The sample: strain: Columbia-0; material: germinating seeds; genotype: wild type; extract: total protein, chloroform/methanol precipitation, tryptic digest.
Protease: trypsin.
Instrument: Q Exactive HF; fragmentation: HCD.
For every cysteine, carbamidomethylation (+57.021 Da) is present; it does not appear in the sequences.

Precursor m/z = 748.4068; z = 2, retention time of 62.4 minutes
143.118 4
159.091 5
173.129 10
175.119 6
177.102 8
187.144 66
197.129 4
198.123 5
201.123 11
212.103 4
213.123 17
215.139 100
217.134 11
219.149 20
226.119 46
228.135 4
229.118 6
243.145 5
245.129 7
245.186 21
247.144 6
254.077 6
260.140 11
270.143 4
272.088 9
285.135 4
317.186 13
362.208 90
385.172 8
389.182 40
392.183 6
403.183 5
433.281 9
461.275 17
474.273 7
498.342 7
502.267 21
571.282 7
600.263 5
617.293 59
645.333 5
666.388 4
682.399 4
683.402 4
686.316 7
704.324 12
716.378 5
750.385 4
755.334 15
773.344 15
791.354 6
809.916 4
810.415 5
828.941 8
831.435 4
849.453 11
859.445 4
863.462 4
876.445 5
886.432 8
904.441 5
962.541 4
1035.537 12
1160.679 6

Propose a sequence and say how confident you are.
  TLFVPQYLDSSLL: 99%

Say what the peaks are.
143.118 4 none
159.091 5 none
173.129 10 none
175.119 6 none
177.102 8 none
187.144 66 a2+
197.129 4 b2-H2O+
198.123 5 none
201.123 11 none
212.103 4 none
213.123 17 none
215.139 100 b2+
217.134 11 none
219.149 20 none
226.119 46 none
228.135 4 none
229.118 6 none
243.145 5 none
245.129 7 none
245.186 21 y2+
247.144 6 none
254.077 6 none
260.140 11 none
270.143 4 none
272.088 9 none
285.135 4 none
317.186 13 none
362.208 90 b3+
385.172 8 none
389.182 40 int(PQY)
392.183 6 int(YLD)
403.183 5 int(LDSS)
433.281 9 a4+
461.275 17 b4+
474.273 7 none
498.342 7 none
502.267 21 int(PQYL)
571.282 7 none
600.263 5 none
617.293 59 int(PQYLD)
645.333 5 none
666.388 4 none
682.399 4 none
683.402 4 none
686.316 7 none
704.324 12 int(PQYLDS)
716.378 5 none
750.385 4 none
755.334 15 none
773.344 15 none
791.354 6 none
809.916 4 none
810.415 5 none
828.941 8 none
831.435 4 b7-H2O+
849.453 11 b7+
859.445 4 none
863.462 4 none
876.445 5 none
886.432 8 none
904.441 5 none
962.541 4 b8+
1035.537 12 y9+
1160.679 6 none

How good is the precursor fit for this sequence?
Error +1.4 ppm vs. calculated m/z 748.4058.

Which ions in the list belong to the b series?
b2, b3, b4, b7 and b8.